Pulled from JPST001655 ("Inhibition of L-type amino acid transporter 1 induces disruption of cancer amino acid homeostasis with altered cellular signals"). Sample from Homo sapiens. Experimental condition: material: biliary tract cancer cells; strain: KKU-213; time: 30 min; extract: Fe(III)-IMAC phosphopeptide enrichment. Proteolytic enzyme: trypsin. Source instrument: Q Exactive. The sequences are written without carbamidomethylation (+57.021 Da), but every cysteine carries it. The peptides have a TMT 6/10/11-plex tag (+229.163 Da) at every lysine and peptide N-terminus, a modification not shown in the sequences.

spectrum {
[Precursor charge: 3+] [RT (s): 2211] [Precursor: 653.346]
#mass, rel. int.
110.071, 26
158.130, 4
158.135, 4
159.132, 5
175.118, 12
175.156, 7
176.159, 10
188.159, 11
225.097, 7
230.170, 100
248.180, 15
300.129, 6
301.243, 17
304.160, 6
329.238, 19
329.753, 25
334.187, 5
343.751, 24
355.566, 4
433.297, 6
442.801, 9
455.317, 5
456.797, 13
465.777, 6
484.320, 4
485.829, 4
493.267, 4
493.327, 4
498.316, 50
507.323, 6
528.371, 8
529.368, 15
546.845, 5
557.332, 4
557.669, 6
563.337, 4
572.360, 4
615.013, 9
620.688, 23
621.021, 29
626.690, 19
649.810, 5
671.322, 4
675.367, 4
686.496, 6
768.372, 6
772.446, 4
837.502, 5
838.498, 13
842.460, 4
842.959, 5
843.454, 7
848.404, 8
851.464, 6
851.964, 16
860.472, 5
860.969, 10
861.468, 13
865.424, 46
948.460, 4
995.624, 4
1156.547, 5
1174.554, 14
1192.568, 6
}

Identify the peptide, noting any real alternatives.
VKPET(+79.97)PPRQSHSG (very strong, 99%)

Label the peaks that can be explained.
y3 +HSG: 300.13
y6 +RQS: 671.32
y7 +P: 768.37
y8 +P: 865.42
b1 +V: 329.24
b2 +K: 686.50
b2++: 343.75
b4++ +PE: 456.80
y8-NH3: 848.40
y9-H3PO4: 948.46
y11-H3PO4: 1174.55
b5-H3PO4: 995.62
b5-H3PO4++: 498.32
b6-H3PO4++: 546.85
a1: 301.24
parent-H3PO4+++: 620.69
Imm-H: 110.07
intact tag: 230.17
parent-H3PO4+++ 13C: 621.02

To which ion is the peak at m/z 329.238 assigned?
The m/z 329.238 peak is b1, meaning the first residue (V), charge 1+.